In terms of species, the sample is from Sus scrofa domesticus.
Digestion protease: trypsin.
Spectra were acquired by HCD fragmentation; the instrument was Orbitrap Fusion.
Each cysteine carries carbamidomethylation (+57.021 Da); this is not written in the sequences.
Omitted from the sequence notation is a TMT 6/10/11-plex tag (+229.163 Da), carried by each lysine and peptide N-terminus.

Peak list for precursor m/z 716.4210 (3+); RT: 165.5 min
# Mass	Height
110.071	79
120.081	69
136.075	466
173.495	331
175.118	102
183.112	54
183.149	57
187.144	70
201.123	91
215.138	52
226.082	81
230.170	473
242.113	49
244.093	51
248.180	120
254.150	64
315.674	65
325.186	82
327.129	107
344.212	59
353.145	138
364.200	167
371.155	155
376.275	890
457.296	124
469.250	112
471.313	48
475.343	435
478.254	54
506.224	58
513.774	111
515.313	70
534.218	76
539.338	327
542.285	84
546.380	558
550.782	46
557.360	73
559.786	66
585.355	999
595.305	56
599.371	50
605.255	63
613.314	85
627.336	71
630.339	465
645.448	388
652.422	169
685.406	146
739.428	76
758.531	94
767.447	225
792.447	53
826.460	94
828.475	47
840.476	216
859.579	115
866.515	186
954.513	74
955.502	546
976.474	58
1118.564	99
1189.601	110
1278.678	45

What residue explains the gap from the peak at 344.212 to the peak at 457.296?
The spacing of 113.084 matches leucine or isoleucine (L/I), whose residue mass is 113.084.

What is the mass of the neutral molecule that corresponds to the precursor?
Taking the proton mass 1.00728 off the m/z and then multiplying by 3 gives 2146.241 Da.

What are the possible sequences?
NLQPGSEYAVTLVAVK 99%

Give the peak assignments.
136.08: immonium Y; 183.11: int(VT-H2O); 187.14: int(TL-CO); 201.12: int(VT); 215.14: int(TL); 230.17: cleaved tag; 242.11: int(PGS); 344.21: b1; 371.16: int(PGSE); 376.28: y1; 457.30: b2; 471.31: y7-NH3++; 475.34: y2; 534.22: int(PGSEY); 546.38: y3; 557.36: a3; 585.36: b3; 605.26: int(PGSEYA); 645.45: y4; 739.43: b5; 758.53: y5; 826.46: b6; 859.58: y6; 955.50: b7; 1118.56: b8; 1189.60: b9

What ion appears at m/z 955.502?
Ion: b7. m/z: 955.502. Corresponds to the first 7 residues (NLQPGSE), charge 1+.